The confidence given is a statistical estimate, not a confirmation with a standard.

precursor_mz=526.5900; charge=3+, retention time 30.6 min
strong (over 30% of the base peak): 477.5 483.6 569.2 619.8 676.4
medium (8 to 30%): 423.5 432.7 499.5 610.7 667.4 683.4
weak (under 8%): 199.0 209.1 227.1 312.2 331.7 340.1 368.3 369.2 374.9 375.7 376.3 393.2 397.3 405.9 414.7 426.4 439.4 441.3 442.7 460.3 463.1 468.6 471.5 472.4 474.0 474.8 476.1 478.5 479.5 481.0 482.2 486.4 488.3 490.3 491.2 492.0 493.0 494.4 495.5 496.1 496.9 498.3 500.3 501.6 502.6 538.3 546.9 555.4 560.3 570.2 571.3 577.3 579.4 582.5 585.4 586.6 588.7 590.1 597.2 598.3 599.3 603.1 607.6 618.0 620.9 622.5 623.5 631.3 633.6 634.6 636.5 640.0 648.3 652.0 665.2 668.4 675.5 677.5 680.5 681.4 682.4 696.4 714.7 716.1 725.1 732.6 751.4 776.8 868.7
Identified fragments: 432.7 [y7^2] | 569.2 [y10^2] | 619.8 [y11^2] | 676.4 [y12^2] | 483.6 [y13^3] | 227.1 [b2] | 340.1 [b3] | 441.3 [b4] | 599.3 [b6] | 610.7 [y11-18^2] | 667.4 [y12-18^2]
Match: [Formyl]-TPLTSADEHNIHSK - medium or T[Formyl]PLTSADEHNIHSK - very low
The site of the modification is ambiguous.
Protein's organism: Mus musculus
Observed mass: 1576.748 Da

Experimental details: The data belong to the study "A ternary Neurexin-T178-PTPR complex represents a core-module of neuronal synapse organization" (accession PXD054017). Species listed for the study: Mus musculus and Rattus norvegicus. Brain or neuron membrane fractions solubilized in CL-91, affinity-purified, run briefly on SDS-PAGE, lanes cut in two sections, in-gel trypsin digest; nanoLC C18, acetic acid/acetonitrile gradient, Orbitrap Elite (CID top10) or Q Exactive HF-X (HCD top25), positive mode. Sample details: material: brain membrane fraction; treatment: affinity purification with anti-GBRG2; method: Orbitrap Elite, CID top10. Protease used: trypsin. Expect fragment mass errors of up to 0.5 m/z.